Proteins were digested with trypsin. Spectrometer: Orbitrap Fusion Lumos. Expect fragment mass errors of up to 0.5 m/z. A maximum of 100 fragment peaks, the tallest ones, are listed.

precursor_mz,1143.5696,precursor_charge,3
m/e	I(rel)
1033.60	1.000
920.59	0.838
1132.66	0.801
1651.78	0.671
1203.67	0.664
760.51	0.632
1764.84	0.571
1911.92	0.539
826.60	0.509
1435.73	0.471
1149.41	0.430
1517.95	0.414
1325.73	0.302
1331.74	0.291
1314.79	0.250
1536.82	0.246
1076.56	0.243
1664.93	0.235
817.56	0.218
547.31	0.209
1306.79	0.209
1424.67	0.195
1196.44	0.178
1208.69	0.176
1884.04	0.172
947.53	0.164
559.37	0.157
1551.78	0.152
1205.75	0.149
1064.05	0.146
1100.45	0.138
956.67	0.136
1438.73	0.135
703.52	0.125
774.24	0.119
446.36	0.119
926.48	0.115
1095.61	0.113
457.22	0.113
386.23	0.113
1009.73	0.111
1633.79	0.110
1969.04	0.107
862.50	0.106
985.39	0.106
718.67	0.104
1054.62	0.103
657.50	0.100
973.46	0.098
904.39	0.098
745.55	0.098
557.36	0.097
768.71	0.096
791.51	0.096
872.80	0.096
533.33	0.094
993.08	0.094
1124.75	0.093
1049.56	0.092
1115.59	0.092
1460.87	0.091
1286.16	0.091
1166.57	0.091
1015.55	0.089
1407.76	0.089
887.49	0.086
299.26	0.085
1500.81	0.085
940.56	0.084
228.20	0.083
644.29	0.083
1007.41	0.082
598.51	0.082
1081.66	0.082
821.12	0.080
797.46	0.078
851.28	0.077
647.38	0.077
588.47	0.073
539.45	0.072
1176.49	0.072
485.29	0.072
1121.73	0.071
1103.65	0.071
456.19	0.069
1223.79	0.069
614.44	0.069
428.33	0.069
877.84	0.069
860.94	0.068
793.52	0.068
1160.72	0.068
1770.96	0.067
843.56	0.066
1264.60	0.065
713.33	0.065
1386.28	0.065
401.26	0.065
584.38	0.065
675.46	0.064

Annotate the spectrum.
y4 446.36, y5 547.31, y7 703.52, y8 760.51, y9 920.59, y10 1033.60, y11 1132.66, y12 1203.67, y13 1331.74, y14 1460.87, y15 1517.95, y16 1664.93, y28++ 1551.78, b3 228.20, b5 456.19, b6 557.36, b7 644.29, b8 791.51, b9 947.53, b10 1076.56, b11 1205.75, b12 1306.79, b13 1435.73, b13++ 718.67, b14 1536.82, b15 1651.78, b15++ 826.60, b16 1764.84, b17 1911.92, b17++ 956.67, b18 1969.04, b18++ 985.39, b19++ 1049.56, b21++ 1149.41, y10-H2O 1015.55, y11-NH3 1115.59, y13-NH3 1314.79, y15-NH3 1500.81, y21-H2O++ 1103.65, b15-H2O 1633.79, a4 299.26, a13 1407.76

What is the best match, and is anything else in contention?
1. AGVVETSFREETETDLFGEQAVLC[+57.0215]GGVTSLVK (99%)